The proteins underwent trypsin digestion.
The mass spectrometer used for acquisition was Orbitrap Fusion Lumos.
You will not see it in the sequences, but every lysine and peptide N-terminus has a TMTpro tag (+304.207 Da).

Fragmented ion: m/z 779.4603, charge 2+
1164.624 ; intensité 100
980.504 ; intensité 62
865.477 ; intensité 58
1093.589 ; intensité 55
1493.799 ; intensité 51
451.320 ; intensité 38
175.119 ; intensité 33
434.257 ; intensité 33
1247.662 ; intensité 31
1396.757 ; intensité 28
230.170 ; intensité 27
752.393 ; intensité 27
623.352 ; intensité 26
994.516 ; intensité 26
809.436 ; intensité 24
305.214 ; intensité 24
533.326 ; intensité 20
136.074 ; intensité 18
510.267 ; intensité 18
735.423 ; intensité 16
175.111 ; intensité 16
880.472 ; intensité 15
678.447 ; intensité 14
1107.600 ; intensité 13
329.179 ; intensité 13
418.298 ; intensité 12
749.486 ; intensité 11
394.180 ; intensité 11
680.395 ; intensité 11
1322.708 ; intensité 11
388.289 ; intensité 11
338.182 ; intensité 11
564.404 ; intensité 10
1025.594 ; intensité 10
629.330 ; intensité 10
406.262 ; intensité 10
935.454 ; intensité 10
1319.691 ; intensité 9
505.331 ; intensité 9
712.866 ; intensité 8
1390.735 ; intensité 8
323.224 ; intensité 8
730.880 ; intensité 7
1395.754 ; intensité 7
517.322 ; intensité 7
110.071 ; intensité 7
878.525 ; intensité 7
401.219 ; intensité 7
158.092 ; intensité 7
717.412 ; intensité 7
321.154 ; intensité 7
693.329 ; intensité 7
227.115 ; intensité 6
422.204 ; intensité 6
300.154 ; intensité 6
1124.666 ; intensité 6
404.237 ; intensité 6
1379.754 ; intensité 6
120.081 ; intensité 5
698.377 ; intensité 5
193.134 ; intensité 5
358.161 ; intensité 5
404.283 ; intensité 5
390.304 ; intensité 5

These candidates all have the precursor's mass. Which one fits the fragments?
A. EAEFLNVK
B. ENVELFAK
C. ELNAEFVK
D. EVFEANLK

D

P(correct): 99%
Peaks accounted for:
y1: 451.320
y2: 564.404
y3: 678.447
y4: 749.486
y5: 878.525
y6: 1025.594
y7: 1124.666
b1: 434.257
b2: 533.326
b3: 680.395
b4: 809.436
b5: 880.472
b6: 994.516
b7: 1107.600
a1: 406.262
a2: 505.331
immonium F: 120.081
intact tag: 305.214